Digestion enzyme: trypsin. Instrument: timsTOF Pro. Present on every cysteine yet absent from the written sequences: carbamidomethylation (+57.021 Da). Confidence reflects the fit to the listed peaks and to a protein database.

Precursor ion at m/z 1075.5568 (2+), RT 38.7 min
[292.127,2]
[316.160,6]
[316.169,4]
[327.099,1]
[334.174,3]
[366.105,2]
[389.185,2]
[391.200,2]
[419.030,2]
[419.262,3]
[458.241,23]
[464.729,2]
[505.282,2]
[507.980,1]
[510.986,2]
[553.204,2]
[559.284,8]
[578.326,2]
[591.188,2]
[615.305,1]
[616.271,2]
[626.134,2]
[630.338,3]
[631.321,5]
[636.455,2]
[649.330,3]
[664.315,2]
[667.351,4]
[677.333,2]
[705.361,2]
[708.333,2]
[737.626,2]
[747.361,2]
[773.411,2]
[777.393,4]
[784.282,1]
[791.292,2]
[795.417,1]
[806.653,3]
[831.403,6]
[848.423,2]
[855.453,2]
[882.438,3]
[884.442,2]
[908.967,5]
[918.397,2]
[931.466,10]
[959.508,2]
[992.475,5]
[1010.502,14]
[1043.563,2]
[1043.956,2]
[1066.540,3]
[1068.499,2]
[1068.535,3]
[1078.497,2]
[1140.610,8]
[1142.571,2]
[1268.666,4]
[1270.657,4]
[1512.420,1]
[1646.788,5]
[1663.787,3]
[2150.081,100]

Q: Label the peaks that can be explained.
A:
- y(4), 458.241
- y(5) +T, 559.284
- y(8) +SNA, 831.403
- y(10) +IV, 1043.563
- y(11) +P, 1140.610
- y(12) +Q, 1268.666
- y(16), 1646.788
- y(18)(2+) +IG, 908.967
- b(3) +FSV, 334.174
- b(6) +IGY, 667.351
- b(8) +GA, 795.417
- b(9) +S, 882.438
- b(10) +Q, 1010.502
- y(14)-17(2+), 705.361
- b(3)-18, 316.169
- b(6)-18, 649.330
- b(8)-18, 777.393
- b(10)-18, 992.475
- precursor-18(2+), 1066.540
- IGYG internal, 391.200

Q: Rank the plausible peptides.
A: {"FSVIGYGASQPIVSNATPEGR": "90%"}